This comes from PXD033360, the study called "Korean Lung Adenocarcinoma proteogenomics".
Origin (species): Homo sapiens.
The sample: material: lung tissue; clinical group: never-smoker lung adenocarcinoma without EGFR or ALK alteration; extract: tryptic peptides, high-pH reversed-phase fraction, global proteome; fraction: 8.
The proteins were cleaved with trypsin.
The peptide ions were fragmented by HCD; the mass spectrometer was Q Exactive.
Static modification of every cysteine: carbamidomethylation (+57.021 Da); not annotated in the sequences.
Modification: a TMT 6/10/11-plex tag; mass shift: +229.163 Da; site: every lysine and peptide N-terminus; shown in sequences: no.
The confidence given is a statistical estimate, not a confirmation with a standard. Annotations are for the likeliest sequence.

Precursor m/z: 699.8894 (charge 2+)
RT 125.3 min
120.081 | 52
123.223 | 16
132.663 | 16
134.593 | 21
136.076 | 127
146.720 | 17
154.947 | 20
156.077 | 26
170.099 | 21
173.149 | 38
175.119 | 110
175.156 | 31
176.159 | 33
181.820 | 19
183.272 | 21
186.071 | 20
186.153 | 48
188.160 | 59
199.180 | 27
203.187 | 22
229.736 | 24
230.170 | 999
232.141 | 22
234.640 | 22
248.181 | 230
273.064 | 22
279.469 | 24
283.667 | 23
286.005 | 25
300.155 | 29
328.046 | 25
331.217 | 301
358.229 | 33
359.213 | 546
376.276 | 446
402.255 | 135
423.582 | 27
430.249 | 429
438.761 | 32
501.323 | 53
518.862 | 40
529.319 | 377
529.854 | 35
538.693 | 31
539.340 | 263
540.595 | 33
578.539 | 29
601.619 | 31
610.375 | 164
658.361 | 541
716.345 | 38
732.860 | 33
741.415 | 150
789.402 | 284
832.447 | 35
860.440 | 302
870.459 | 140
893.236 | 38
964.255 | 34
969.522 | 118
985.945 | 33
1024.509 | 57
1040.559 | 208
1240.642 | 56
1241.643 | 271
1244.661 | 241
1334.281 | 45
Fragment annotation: 376.28 [y1 +K], 539.34 [y2 +Y], 610.38 [y3 +A], 741.42 [y4 +M], 870.46 [y5 +E], 969.52 [y6 +V], 1040.56 [y7 +A], 359.21 [b1 +E], 430.25 [b2 +A], 529.32 [b3 +V], 658.36 [b4 +E], 789.40 [b5 +M], 860.44 [b6 +A], 331.22 [a1], 402.26 [a2], 501.32 [a3], 832.45 [a6], 300.16 [internal-AVE], 136.08 [imm Y], 230.17 [cleaved tag]
Top hit: EAVEMAYK
Probability: 0.99
Alternatives: none in contention
Precursor error: +0.9 ppm | Explained intensity: 72% | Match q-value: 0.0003 | Protein match: Ubiquitin carboxyl-terminal hydrolase 47 (USP47, Q96K76) | Taxon: Homo sapiens | Order not fixed by the main ion series: none